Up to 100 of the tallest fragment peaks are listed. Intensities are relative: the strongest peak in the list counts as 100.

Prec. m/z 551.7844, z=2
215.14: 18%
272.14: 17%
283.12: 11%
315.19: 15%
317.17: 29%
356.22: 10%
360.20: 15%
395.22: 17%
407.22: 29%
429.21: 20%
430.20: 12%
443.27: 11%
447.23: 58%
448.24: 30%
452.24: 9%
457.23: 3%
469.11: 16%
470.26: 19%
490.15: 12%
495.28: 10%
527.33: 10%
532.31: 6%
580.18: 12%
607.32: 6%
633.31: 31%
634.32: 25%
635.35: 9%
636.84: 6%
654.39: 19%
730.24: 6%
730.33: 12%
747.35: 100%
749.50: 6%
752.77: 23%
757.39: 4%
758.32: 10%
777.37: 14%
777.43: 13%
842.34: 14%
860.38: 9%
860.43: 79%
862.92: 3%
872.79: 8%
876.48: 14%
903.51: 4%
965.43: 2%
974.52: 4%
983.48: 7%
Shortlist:
- ELINWSANR - near certain
Formula: C48H75N15O15 | Order not shown by the fragments: E1-L2, A7-R9
Matched peaks: 215.14 [a2], 272.14 [y2-17], 356.22 [b3], 360.20 [y3], 430.20 [y4-17], 447.23 [y4], 470.26 [b4], 633.31 [y5], 730.33 [y6-17], 747.35 [y6], 860.43 [y7]

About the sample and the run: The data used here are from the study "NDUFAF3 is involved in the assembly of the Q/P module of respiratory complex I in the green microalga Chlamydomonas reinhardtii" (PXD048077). Sample origin: Chlamydomonas reinhardtii. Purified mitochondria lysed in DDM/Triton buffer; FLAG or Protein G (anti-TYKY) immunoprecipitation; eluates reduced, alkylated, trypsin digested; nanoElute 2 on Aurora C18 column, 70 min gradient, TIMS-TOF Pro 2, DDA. Sample conditions: material: purified mitochondria; extract: immunoprecipitation eluate. Digestion of the proteins employed trypsin. The experiment used Q Exactive as its mass spectrometer.